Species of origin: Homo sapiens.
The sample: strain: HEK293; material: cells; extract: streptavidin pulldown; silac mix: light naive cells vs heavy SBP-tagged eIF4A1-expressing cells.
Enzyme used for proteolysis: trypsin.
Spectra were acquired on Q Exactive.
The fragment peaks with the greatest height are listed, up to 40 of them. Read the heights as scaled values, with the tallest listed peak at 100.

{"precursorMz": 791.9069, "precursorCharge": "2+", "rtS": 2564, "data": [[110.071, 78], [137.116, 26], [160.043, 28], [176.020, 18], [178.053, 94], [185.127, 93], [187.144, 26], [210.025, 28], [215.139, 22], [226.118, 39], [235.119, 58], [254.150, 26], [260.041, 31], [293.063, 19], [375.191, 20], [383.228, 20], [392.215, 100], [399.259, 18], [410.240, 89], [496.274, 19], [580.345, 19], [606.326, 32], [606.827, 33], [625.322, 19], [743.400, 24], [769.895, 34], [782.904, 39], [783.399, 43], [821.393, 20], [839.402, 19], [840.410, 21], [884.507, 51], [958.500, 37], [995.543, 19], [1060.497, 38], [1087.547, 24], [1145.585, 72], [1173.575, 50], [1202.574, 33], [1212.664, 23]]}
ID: LTR(+10)DETNYGIPQR(+10) (99%)
PTMs: a heavy SILAC label on R3 and a heavy SILAC label on R13
Elemental formula: C54[13C]12H107N13[15N]8O23
Precursor error: -1.4 ppm
Explained intensity: 44%
Backbone bonds with an ion: 9 of 12
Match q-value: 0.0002
Protein's organism: Homo sapiens
Residues whose order the peaks leave open: L1-T2, T6-N7, P11-Q12
Annotation:
- 185.127: y1 +R(+10)
- 410.240: y3 +PQ
- 580.345: y5 +GI
- 743.400: y6 +Y
- 958.500: y8 +TN
- 1087.547: y9 +E
- 1202.574: y10 +D
- 215.139: b2 +LT
- 496.274: b4 +R(+10)D
- 625.322: b5 +E
- 840.410: b7 +TN
- 1060.497: b9 +YG
- 1173.575: b10 +I
- 187.144: a2
- 1145.585: a10
- 782.904: prec-H2O^2
- 783.399: prec-NH3^2